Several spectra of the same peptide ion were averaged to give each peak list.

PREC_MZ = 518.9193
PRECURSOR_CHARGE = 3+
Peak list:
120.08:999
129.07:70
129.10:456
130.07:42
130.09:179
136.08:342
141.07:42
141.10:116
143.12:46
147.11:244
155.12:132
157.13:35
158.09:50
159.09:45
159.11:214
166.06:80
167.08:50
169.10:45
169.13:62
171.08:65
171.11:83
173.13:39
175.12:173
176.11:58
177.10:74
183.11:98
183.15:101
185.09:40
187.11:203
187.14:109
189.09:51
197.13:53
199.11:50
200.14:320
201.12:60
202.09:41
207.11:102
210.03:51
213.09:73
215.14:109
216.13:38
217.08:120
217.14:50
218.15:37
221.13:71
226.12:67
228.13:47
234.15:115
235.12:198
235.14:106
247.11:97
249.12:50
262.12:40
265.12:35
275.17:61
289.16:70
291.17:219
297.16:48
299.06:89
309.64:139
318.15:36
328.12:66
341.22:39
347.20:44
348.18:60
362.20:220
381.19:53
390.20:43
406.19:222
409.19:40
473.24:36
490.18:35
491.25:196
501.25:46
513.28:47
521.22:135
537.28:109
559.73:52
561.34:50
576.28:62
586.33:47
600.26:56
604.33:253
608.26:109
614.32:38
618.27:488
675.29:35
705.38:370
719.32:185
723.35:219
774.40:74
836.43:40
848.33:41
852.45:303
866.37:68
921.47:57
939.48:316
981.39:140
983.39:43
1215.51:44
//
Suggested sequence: ADKGFGFITPDDGSK [0.98]
Chemical formula: C69H103N17O24; Calculated monoisotopic mass: 1553.7362 Da; Backbone bonds with an ion: 9 of 14
Ion assignments: y1 (147.11), y2 (234.15), y3 (291.17), y4 (406.19), y5 (521.22), y6 (618.27), y6 2+ (309.64), y7 (719.32), b6 (576.28), b7 (723.35), b8 (836.43), y1-H2O (129.10), y1-NH3 (130.09), y2-H2O (216.13), y6-H2O (600.26), b3-H2O (297.16), b5-H2O (501.25), int. GFG (262.12), int. PDD (328.12), int. FIT (362.20), int. GFGF (409.19), imm F (120.08)

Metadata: This sample is of Escherichia coli origin. Fragmentation | HCD.